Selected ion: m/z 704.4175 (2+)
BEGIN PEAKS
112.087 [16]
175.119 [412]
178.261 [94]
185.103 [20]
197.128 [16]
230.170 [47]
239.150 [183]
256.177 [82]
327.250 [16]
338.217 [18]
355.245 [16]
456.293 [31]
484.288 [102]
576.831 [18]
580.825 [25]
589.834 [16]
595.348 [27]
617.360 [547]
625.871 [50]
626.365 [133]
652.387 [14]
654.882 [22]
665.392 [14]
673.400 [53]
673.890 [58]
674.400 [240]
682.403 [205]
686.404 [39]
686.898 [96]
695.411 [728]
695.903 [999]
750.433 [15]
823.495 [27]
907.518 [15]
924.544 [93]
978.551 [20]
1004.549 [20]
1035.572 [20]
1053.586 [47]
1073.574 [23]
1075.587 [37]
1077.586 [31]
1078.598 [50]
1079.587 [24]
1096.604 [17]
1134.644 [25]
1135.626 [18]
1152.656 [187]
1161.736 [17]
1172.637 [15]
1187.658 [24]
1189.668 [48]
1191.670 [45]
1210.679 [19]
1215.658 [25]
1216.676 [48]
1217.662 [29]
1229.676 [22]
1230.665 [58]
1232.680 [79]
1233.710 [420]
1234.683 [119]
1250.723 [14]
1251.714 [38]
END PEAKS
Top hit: VRVETTK[TMTpro]DR
ID confidence: near certain, 99%
PTMs: a TMTpro tag on K7
Elemental formula: C53[13C]7H107N17[15N]2O19
Calculated monoisotopic mass: 1406.8166 Da
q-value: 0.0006
Protein match: Myosin-binding protein C, cardiac-type (Mybpc3, O70468)
Protein positions: 721-729
Species: Mus musculus
Precursor neutral mass: 1406.820 Da
Peak assignments: {"Imm-R-NH3": 112.087, "y1": 175.119, "b2-NH3": 239.150, "b2": 256.177, "a3": 327.250, "b3-NH3": 338.217, "b3": 355.245, "a4": 456.293, "b4": 484.288, "y7²⁺": 576.831, "b8²⁺": 617.360, "y8²⁺": 654.882, "precursor-H2O²⁺": 695.411, "precursor-NH3²⁺": 695.903, "int(TTK[TMTpro]D)": 750.433, "y4": 823.495, "y5-NH3": 907.518, "y5": 924.544, "y6-H2O": 1035.572, "y6": 1053.586, "y7-H2O": 1134.644, "y7-NH3": 1135.626, "y7": 1152.656, "b8-NH3": 1216.676, "b8": 1233.710}

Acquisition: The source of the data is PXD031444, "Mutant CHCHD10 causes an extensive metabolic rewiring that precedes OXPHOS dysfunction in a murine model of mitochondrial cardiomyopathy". The sample derives from Mus musculus. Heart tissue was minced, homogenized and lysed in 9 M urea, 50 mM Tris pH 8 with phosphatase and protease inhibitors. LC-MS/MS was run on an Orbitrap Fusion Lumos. Conditions of this sample: material: heart. Proteins were proteolysed with trypsin. The instrument was Orbitrap Fusion Lumos, and the fragmentation method was HCD.